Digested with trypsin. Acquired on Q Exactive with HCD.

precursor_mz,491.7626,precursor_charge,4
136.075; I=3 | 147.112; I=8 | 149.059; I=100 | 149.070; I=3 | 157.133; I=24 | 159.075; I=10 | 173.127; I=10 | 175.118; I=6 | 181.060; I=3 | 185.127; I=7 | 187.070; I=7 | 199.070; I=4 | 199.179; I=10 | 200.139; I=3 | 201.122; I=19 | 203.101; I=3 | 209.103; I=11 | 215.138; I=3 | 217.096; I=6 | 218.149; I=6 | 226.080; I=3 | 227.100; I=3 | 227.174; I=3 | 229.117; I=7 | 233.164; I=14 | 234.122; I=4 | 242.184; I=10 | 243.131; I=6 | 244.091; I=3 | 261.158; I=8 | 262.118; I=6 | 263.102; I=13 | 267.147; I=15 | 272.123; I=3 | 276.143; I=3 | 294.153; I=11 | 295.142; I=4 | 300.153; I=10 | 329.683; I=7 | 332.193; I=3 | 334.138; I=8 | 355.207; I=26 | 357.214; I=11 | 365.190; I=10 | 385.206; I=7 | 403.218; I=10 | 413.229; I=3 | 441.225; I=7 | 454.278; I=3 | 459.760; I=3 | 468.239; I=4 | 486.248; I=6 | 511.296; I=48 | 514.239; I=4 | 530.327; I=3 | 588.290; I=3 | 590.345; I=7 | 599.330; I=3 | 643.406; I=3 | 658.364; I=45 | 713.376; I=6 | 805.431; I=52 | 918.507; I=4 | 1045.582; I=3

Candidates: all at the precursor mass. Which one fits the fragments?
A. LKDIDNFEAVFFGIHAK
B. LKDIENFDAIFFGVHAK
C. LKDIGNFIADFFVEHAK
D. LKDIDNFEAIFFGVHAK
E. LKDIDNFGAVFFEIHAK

Final answer: B, LKDIENFDAIFFGVHAK. Matching the b and y ions to the spectrum gives 8 for A, 15 for B, 6 for C, 13 for D and 6 for E.

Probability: 99%
Fragment assignments: y1 147.112, y2 218.149, y3 355.207, y4 454.278, y5 511.296, y6 658.364, y6++ 329.683, y7 805.431, y7++ 403.218, y8 918.507, y8++ 459.760, b2 242.184, b3 357.214, b5 599.330, b6 713.376, y2-H2O 200.139, y2-NH3 201.122, int(GVH) 294.153, int(DAI) 300.153, int(AIF) 332.193, int(FDA) 334.138, int(GVHA) 365.190